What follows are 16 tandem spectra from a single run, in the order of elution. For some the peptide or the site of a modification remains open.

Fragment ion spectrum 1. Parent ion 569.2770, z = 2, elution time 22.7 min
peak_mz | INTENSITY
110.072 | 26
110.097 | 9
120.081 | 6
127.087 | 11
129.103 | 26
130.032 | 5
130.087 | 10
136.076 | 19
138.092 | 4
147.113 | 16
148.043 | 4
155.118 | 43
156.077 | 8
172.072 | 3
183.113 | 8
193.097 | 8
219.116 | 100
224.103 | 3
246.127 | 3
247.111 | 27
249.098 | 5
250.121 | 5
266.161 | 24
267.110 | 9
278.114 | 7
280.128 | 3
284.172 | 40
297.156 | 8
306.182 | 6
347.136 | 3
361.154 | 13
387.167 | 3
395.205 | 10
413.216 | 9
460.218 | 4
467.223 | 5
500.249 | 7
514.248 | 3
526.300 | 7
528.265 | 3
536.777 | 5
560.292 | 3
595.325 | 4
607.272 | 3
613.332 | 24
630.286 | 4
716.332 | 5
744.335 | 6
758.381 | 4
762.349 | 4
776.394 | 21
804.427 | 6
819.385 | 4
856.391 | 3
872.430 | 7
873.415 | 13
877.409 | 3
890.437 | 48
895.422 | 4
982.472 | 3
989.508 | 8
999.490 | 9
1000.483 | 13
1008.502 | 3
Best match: M[Oxidation]VNYSLEHK as its M+1 isotope - 99%
Monoisotopic mass: 1135.5332 Da
Source protein: Anti-sigma F factor antagonist (spoIIAA, Q189W5)
Protein's organism: Clostridioides difficile
Neutral mass: 1136.539 Da (M+1 peak)
Interpreted peaks: y1 (147.113), y2 (284.172), y3 (413.216), y4 (526.300), y5 (613.332), y6 (776.394), y7 (890.437), y8 (989.508), b2 (247.111), b3 (361.154), y1-H2O (129.103), y1-NH3 (130.087), y2-H2O (266.161), y3-H2O (395.205), y5-H2O (595.325), y6-H2O (758.381), y7-H2O (872.430), y7-NH3 (873.415), b2-CH4SO (183.113), b3-CH4SO (297.156), b4-CH4SO (460.218), a2 (219.116), prec-CH4SO(2+) (536.777), internal-EH-H2O (249.098), internal-NY-CO (250.121), internal-EH (267.110), internal-NY (278.114), internal-SLEH (467.223), immonium H (110.072), immonium Y (136.076)

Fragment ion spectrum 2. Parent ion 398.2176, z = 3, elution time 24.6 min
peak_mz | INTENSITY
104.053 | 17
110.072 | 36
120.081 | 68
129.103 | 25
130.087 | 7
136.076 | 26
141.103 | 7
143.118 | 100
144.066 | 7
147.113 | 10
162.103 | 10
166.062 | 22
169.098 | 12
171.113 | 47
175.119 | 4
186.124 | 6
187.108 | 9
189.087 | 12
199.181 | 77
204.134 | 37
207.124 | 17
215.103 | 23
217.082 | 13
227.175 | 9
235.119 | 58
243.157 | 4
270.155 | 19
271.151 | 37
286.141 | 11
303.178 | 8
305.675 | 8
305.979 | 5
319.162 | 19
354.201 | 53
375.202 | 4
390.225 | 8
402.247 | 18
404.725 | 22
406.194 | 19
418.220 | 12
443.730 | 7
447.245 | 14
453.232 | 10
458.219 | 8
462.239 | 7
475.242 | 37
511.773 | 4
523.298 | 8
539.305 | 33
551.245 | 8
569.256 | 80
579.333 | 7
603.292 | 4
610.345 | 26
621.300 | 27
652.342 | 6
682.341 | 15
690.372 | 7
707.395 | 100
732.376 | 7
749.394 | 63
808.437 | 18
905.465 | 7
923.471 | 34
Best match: VAVDTPAHVRQ - 99%
Monoisotopic mass: 1191.6360 Da
Source protein: Ferredoxin/flavodoxin oxidoreductase,beta subunit (CD630_01170, Q18CK7)
Protein's organism: Clostridioides difficile
Neutral mass: 1191.631 Da
Cleavage: one end was not made by the enzyme
Interpreted peaks: y2 (303.178), y3 (402.247), y4 (539.305), y4(2+) (270.155), y5 (610.345), y5(2+) (305.675), y6 (707.395), y6(2+) (354.201), y7 (808.437), y7(2+) (404.725), y8 (923.471), y8(2+) (462.239), y9(2+) (511.773), b2 (171.113), y6-NH3 (690.372), y8-H2O (905.465), y8-H2O(2+) (453.232), a2 (143.118), internal-AVD (286.141), immonium H (110.072)

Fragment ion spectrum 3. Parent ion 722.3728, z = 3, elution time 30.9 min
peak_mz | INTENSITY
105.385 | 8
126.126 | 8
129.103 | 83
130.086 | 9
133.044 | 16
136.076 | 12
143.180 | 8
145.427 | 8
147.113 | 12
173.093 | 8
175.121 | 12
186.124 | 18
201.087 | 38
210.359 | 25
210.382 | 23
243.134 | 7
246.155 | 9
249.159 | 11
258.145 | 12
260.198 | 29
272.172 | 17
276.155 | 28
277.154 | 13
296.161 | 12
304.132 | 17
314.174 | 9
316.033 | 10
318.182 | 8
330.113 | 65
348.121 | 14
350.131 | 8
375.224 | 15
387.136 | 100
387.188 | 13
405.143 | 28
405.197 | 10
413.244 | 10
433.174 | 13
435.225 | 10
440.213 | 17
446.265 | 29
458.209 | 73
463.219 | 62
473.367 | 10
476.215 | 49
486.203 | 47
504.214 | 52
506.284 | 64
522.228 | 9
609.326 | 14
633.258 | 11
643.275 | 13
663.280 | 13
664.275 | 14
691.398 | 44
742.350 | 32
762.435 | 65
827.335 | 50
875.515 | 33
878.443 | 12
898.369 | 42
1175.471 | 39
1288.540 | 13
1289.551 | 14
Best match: RDEQNVC[Carbamidomethyl]TDGLLAGKPHPR as its M+2 isotope - 90%
Monoisotopic mass: 2162.0651 Da
Source protein: D-aminoacylase (CD630_31820, Q181U6)
Protein's organism: Clostridioides difficile
Neutral mass: 2164.097 Da (M+2 peak)
Interpreted peaks: y1 (175.121), y2 (272.172), y4 (506.284), y6 (691.398), y7 (762.435), y8 (875.515), b5 (643.275), b6 (742.350), b10 (1175.471), b11 (1288.540), internal-TDGL (387.188), immonium C(cam) (133.044), b11 isotope (1289.551)

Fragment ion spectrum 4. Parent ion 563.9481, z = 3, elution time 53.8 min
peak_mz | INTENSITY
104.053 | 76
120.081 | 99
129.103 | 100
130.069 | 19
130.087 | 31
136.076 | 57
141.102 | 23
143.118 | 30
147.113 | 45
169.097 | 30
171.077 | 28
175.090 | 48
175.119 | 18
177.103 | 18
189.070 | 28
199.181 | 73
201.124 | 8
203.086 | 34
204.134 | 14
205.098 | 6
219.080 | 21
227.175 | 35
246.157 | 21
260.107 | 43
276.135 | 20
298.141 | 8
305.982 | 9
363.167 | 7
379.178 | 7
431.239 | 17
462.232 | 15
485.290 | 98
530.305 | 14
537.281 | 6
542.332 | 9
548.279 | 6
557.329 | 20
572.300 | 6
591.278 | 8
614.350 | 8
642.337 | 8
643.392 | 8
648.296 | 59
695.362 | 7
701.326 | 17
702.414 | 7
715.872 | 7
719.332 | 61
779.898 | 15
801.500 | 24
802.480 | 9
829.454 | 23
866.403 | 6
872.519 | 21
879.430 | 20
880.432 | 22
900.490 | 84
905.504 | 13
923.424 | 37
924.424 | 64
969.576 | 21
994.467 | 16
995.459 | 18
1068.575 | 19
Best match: MGAFSQYK[Carbamidomethyl]YPEALK - 70%; else something unlisted - 30%
Neutral mass: 1688.822 Da
Interpreted peaks: y1 (147.113), y5 (557.329), y7 (905.504), y8 (1068.575), y10(2+) (642.337), y11(2+) (715.872), y13(2+) (779.898), b2 (189.070), b3 (260.107), y1-H2O (129.103), y1-NH3 (130.087), internal-GAF (276.135), internal-PEA (298.141), internal-FSQ (363.167), immonium M (104.053), immonium F (120.081), immonium Y (136.076)

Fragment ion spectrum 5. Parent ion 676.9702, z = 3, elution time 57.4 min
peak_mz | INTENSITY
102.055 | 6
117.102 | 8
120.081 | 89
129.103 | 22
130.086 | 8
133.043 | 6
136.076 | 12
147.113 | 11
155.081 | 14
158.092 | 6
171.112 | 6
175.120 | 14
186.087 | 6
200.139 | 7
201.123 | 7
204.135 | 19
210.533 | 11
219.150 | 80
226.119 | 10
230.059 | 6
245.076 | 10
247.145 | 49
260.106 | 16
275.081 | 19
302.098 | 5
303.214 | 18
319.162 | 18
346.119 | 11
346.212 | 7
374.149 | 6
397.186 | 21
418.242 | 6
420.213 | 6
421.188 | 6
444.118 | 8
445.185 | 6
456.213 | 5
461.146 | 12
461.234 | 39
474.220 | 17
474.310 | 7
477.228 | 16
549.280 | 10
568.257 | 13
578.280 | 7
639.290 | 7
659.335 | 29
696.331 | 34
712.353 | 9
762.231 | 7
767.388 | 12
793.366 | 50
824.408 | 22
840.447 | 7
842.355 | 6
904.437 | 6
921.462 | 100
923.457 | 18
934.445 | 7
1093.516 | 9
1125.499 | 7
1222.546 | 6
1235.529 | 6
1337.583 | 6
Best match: none found
Neutral mass: 2027.889 Da

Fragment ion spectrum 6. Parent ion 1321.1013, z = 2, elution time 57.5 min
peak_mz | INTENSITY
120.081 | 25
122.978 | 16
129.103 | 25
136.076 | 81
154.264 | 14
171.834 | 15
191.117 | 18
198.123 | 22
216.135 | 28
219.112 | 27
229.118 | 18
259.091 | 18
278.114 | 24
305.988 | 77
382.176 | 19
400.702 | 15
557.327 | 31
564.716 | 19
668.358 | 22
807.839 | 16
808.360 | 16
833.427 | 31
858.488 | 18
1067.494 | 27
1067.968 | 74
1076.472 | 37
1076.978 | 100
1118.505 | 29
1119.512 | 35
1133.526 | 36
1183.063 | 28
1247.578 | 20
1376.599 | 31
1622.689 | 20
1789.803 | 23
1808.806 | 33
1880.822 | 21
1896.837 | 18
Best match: AFYNLNEEHEESGTSVSKEIVEE as its M+1 isotope - 85%; else something unlisted - 15%
Monoisotopic mass: 2639.1875 Da
Source protein: Protein RecA (recA, Q18BJ4)
Protein's organism: Clostridioides difficile
Neutral mass: 2640.188 Da (M+1 peak)
Interpreted peaks: y7 (833.427), b2 (219.112), b3 (382.176), b9 (1118.505), b11 (1376.599), b19(2+) (1076.472), y2-H2O (259.091), y12-NH3 (1247.578), b19-NH3(2+) (1067.968), a2 (191.117), immonium F (120.081), immonium Y (136.076), b19(2+) isotope (1076.978), b9 isotope (1119.512)

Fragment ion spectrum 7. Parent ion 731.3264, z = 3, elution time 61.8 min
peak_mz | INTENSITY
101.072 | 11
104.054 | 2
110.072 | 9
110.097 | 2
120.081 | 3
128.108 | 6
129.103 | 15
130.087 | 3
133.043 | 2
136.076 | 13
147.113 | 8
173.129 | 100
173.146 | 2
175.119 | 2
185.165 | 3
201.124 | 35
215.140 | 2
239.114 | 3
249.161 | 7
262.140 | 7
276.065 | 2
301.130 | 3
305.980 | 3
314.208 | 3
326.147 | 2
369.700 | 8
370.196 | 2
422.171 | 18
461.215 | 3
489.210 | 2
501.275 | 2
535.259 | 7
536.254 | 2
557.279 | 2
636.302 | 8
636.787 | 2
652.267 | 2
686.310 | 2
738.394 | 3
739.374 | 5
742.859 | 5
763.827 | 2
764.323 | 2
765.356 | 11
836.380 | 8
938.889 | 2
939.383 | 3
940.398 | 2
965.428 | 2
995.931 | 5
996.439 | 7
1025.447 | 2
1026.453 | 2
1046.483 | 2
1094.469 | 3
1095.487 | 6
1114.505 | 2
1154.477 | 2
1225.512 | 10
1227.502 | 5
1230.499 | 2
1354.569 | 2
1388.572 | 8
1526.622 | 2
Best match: TVLYSTHYMEEAETLC[Carbamidomethyl]DK as its M+2 isotope - 90%
Monoisotopic mass: 2188.9657 Da
Source protein: ABC-type transport system, ATP-binding protein (CD630_16140, Q186G9)
Protein's organism: Clostridioides difficile
Neutral mass: 2190.957 Da (M+2 peak)
Interpreted peaks: y1 (147.113), y2 (262.140), y3 (422.171), y4 (535.259), y5 (636.302), y7 (836.380), y8 (965.428), y9 (1094.469), y10 (1225.512), y11 (1388.572), y15(2+) (938.889), b2 (201.124), b3 (314.208), y1-H2O (129.103), y1-NH3 (130.087), a2 (173.129), prec(2+) (1095.487), internal-TL (215.140), internal-TH (239.114), internal-C[Carbamidomethyl]D (276.065), internal-HY (301.130), internal-STH (326.147), internal-YSTH (489.210), immonium M (104.054), immonium H (110.072), immonium C(cam) (133.043), immonium Y (136.076), y15(2+) isotope (939.383)

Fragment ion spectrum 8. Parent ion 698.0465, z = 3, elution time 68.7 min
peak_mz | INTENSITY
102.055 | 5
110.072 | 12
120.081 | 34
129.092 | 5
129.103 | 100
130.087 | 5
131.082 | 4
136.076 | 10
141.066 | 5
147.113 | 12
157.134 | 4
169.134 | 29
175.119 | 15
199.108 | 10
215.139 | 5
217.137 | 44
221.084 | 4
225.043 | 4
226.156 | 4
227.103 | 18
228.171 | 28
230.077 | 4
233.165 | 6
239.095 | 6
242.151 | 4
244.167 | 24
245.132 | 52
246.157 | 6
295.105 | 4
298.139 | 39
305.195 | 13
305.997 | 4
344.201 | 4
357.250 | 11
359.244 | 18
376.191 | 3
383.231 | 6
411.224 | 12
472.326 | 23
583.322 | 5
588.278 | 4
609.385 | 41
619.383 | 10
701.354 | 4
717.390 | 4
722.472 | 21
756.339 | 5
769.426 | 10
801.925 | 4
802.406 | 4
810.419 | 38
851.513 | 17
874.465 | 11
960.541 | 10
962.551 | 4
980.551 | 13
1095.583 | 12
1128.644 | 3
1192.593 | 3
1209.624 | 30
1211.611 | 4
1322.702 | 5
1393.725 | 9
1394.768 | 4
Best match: IMVKPEAINDEEIHLLAR as its M+1 isotope - 99%
Monoisotopic mass: 2090.1194 Da
Source protein: Ribonuclease Y (rny, Q18BJ3)
Protein's organism: Clostridioides difficile
Neutral mass: 2091.118 Da (M+1 peak)
Interpreted peaks: y1 (175.119), y2 (246.157), y3 (359.244), y4 (472.326), y5 (609.385), y5(2+) (305.195), y6 (722.472), y7 (851.513), y8 (980.551), y9 (1095.583), y10 (1209.624), y11 (1322.702), y12 (1393.725), y15(2+) (874.465), y15(3+) (583.322), b2 (245.132), b3 (344.201), b7 (769.426), b14(2+) (810.419), y8-H2O (962.551), y10-NH3 (1192.593), y14-NH3(2+) (801.925), a2 (217.137), internal-PE-CO (199.108), internal-KP (226.156), internal-PE (227.103), internal-VK (228.171), internal-ND (230.077), internal-PEA (298.139), internal-PEAI (411.224), immonium E (102.055), immonium H (110.072)

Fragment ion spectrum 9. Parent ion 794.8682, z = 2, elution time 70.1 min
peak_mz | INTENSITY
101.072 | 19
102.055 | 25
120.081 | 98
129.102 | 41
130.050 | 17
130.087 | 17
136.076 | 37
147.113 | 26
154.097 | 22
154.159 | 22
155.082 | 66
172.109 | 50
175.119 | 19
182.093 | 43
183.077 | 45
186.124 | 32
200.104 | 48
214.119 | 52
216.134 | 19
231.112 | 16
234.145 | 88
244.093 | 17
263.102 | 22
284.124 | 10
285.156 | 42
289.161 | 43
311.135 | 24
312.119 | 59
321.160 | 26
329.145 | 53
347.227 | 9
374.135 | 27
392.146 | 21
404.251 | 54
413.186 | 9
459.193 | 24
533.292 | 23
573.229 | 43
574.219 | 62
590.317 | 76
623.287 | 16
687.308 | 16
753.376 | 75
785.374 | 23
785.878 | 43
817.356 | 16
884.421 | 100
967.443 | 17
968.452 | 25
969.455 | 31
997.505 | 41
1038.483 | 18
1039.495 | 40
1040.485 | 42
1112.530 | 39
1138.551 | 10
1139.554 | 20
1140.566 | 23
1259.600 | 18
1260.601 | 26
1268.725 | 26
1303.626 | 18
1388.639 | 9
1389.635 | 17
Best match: QAEFDIMYGEGISK as its M+1 isotope - 90%
Monoisotopic mass: 1586.7287 Da
Source protein: Protein RecA (recA, Q18BJ4)
Protein's organism: Clostridioides difficile
Neutral mass: 1587.722 Da (M+1 peak)
Interpreted peaks: y1 (147.113), y2 (234.145), y3 (347.227), y4 (404.251), y5 (533.292), y6 (590.317), y7 (753.376), y8 (884.421), y9 (997.505), y10 (1112.530), y11 (1259.600), y12 (1388.639), b2 (200.104), b3 (329.145), y1-H2O (129.102), y1-NH3 (130.087), y2-H2O (216.134), b2-H2O (182.093), b2-NH3 (183.077), b3-H2O (311.135), b3-NH3 (312.119), b4-NH3 (459.193), b5-H2O (573.229), b5-NH3 (574.219), b7-H2O (817.356), a1 (101.072), a2 (172.109), prec-H2O(2+) (785.374), internal-GEG (244.093), internal-FD (263.102), internal-EFD-H2O (374.135), internal-EFD (392.146), immonium E (102.055), immonium F (120.081), immonium Y (136.076), prec-H2O(2+) isotope (785.878), y11 isotope (1260.601), y12 isotope (1389.635)

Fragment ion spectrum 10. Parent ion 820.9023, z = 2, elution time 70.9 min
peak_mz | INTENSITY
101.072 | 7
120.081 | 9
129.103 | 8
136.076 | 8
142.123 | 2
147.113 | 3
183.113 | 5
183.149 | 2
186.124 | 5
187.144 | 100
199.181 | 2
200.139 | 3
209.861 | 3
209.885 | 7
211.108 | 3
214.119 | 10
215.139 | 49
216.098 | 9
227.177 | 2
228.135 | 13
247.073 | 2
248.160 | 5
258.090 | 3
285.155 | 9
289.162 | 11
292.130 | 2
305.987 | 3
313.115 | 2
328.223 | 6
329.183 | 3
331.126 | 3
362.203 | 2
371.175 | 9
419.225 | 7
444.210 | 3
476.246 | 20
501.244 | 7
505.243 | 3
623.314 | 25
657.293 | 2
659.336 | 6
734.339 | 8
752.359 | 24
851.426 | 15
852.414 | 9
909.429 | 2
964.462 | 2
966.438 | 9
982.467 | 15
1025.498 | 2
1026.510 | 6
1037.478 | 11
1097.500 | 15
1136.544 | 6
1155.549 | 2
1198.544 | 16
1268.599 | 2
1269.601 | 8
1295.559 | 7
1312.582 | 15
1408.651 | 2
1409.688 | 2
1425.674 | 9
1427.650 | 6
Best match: TILNTDMVEFGGNTK as its M+1 isotope - 99%
Monoisotopic mass: 1638.7923 Da
Source protein: 1,4-alpha-glucan branching enzyme (glgB, Q182L3)
Protein's organism: Clostridioides difficile
Neutral mass: 1639.790 Da (M+1 peak)
Interpreted peaks: y1 (147.113), y2 (248.160), y3 (362.203), y4 (419.225), y5 (476.246), y6 (623.314), y7 (752.359), y8 (851.426), y9 (982.467), y10 (1097.500), y11 (1198.544), y12 (1312.582), y13 (1425.674), b2 (215.139), b3 (328.223), y1-H2O (129.103), y7-H2O (734.339), y9-H2O (964.462), y12-NH3 (1295.559), y13-NH3 (1408.651), a2 (187.144), internal-IL-CO (199.181), internal-LN-CO (200.139), internal-NT (216.098), internal-IL (227.177), internal-LN (228.135), internal-DM (247.073), internal-NTD-H2O (313.115), internal-LNT (329.183), internal-NTD (331.126), internal-LNTD (444.210), immonium F (120.081)

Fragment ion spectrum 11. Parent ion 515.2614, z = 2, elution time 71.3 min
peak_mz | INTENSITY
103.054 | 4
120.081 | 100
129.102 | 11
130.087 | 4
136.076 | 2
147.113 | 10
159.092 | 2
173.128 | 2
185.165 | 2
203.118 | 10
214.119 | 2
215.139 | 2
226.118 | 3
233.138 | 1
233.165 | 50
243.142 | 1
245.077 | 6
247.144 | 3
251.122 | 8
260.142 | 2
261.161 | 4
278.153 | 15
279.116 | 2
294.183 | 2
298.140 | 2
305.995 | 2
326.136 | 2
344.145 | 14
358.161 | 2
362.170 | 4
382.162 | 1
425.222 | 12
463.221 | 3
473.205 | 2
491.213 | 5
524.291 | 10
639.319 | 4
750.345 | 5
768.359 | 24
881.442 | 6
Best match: FIEDVFMK as its M+1 isotope - 99%
Monoisotopic mass: 1027.5049 Da
Source protein: Biotin carboxylase (accC, Q187P8)
Protein's organism: Clostridioides difficile
Neutral mass: 1028.508 Da (M+1 peak)
Interpreted peaks: y1 (147.113), y2 (278.153), y3 (425.222), y4 (524.291), y5 (639.319), y6 (768.359), y7 (881.442), b2 (261.161), y1-H2O (129.102), y1-NH3 (130.087), y2-H2O (260.142), y6-H2O (750.345), a2 (233.165), internal-ED (245.077), internal-VF (247.144), internal-FM-CO (251.122), internal-FM (279.116), internal-EDV-H2O (326.136), internal-EDV (344.145), internal-IED (358.161), internal-DVF (362.170), internal-EDVF (491.213), immonium F (120.081)

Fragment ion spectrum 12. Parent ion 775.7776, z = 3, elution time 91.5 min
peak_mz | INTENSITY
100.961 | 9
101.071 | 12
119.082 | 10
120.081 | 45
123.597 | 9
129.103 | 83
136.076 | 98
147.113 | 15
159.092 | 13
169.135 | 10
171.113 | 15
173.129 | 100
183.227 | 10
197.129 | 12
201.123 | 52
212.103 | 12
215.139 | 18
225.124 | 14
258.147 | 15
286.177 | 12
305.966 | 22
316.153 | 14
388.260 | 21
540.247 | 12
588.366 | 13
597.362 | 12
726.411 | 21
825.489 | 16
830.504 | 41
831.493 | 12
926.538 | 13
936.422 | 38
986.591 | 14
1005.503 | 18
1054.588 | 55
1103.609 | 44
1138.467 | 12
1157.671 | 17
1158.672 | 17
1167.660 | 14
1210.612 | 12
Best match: KLNLGAEVTQIGNGVELTVIQK as its M+1 isotope - 98%
Monoisotopic mass: 2323.3111 Da
Source protein: Cell wall binding protein cwp2 (cwp2, Q183M5)
Protein's organism: Clostridioides difficile
Neutral mass: 2324.311 Da (M+1 peak)
Interpreted peaks: y1 (147.113), y3 (388.260), y5 (588.366), y7 (830.504), y9 (986.591), y11 (1157.671), b6 (597.362), b7 (726.411), b8 (825.489), b9 (926.538), b10 (1054.588), b11 (1167.660), y1-H2O (129.103), y2-NH3 (258.147), y5-NH3(2+) (286.177), immonium Q (101.071), y11 isotope (1158.672)

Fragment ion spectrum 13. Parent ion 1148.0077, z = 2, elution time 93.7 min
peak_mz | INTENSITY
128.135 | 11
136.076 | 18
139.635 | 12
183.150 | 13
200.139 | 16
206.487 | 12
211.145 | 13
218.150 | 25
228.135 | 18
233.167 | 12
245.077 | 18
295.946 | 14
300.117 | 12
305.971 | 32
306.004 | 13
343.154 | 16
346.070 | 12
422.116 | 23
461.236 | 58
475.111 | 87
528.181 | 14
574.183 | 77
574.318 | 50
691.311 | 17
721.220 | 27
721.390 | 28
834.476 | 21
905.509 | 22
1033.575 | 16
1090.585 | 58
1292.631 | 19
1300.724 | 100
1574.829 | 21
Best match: C[Pyro-carbamidomethyl]SDEVM[Oxidation]C[Carbamidomethyl]NPIGQALFLNEAK - 70%; else something unlisted - 30%
Neutral mass: 2294.001 Da
Interpreted peaks: y2 (218.150), y4 (461.236), y5 (574.318), y6 (721.390), y7 (834.476), y8 (905.509), y9 (1033.575), y10 (1090.585), y12 (1300.724), y14 (1574.829), b3 (346.070), b4 (475.111), b5 (574.183), b6 (721.220), y2-H2O (200.139), internal-PI-CO (183.150), internal-PI (211.145), internal-LN (228.135), internal-DE (245.077), internal-M[Oxidation]C[Carbamidomethyl]N (422.116)

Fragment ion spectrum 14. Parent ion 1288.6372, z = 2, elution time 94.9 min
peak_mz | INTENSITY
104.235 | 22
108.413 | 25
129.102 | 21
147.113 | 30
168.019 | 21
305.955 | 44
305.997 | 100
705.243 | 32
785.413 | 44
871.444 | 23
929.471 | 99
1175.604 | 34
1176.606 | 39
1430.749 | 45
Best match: AMEDEEIDLVGVVFVGSPQVNAEK as its M+1 isotope - 90%
Monoisotopic mass: 2574.2523 Da
Source protein: D-proline reductase proprotein prdA (prdA, Q17ZY9)
Protein's organism: Clostridioides difficile
Neutral mass: 2575.260 Da (M+1 peak)
Interpreted peaks: y1 (147.113), y7 (785.413), y9 (929.471), y11 (1175.604), y14 (1430.749), b6 (705.243), y1-H2O (129.102), y11 isotope (1176.606)

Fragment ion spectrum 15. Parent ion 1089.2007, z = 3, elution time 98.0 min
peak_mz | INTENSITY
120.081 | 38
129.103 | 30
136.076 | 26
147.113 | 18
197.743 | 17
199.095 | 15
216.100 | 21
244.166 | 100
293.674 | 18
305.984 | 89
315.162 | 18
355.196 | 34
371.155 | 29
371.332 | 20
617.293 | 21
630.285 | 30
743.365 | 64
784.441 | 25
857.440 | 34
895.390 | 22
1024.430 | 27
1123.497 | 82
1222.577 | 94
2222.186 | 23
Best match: SATEFVKPLTFQSLSQNYVVEDMFEEPK as its M+2 isotope - 60%; else something unlisted - 40%
Neutral mass: 3264.580 Da (M+2 peak)
Interpreted peaks: y1 (147.113), y2 (244.166), y7 (895.390), y8 (1024.430), y9 (1123.497), y10 (1222.577), y1-H2O (129.103), y3-H2O (355.196), b4-H2O (371.155), b6-H2O (617.293), internal-QS (216.100), immonium F (120.081), immonium Y (136.076)

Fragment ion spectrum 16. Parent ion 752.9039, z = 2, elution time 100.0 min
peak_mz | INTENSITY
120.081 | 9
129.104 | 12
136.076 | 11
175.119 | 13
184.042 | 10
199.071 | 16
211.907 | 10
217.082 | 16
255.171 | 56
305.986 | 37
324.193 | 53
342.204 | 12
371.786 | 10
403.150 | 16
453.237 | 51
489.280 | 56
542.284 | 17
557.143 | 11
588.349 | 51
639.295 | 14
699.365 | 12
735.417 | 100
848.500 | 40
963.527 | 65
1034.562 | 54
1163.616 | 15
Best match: [Formyl]-LLSEADIFVTNVR - 90%
Monoisotopic mass: 1503.7933 Da
Source protein: (R)-2-hydroxy-4-methylpentanoate CoA-transferase (hadA, Q5U921)
Protein's organism: Clostridioides difficile
Neutral mass: 1503.793 Da
Interpreted peaks: y1 (175.119), y4 (489.280), y5 (588.349), y6 (735.417), y7 (848.500), y8 (963.527), y9 (1034.562), y10 (1163.616), b2 (255.171), b3 (342.204), b5 (542.284), b3-H2O (324.193), b4-H2O (453.237), b6-H2O (639.295), internal-SE-H2O (199.071), internal-SE (217.082), internal-SEAD (403.150), immonium F (120.081)

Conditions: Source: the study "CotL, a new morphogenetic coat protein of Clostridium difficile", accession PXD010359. The sample comes from Clostridioides difficile 630. The study characterises CotL, a spore coat protein of Clostridioides difficile needed for assembly of the spore coat and exosporium. Shotgun proteomics of purified spores was used to identify spore proteins. Only one run, from strain 630 spores, is deposited here. Sample conditions: strain: 630; material: spores; extract: total spore proteins, urea 8 M. Protein digestion was performed with trypsin. Acquisition: HCD on Q Exactive HF.